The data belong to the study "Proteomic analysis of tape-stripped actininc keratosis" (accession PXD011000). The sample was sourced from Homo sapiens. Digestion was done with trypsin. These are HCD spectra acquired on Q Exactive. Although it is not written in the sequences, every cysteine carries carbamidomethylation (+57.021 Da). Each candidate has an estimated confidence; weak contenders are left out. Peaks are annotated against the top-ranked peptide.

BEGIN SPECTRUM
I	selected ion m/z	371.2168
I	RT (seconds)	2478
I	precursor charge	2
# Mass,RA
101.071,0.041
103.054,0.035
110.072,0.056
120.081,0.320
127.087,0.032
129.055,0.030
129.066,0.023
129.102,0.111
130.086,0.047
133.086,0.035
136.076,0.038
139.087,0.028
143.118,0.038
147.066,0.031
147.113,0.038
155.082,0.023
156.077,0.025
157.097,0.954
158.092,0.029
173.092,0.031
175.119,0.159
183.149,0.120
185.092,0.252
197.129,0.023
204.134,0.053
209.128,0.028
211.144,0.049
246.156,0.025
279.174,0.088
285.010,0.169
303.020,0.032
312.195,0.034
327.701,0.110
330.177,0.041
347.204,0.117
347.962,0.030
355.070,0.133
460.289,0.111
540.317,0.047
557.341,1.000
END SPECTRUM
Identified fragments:
y1 +R: 175.119
y2 +A: 246.156
y3 +T: 347.204
y4 +I: 460.289
y5 +P: 557.341
y5²⁺: 279.174
y6²⁺ +P: 327.701
b2 +SP: 185.092
y1-NH3: 158.092
y3-NH3: 330.177
y5-NH3: 540.317
a2: 157.097
int. TA-H2O: 155.082
int. TA: 173.092
int. PI-CO: 183.149
int. PI: 211.144
int. PIT: 312.195
Call: SPPITAR
Posterior probability: 0.99
Theoretical neutral mass: 740.4181 Da
Mass error: +1.3 ppm
Share of listed intensity explained: 70%
Cleavages seen: 6 of 6
Protein: Pyruvate kinase PKM (PKM, P14618)
Residues: 37-43
Observed mass: 740.419 Da
Specificity: one end was not made by the enzyme
Residues the ladder does not order: none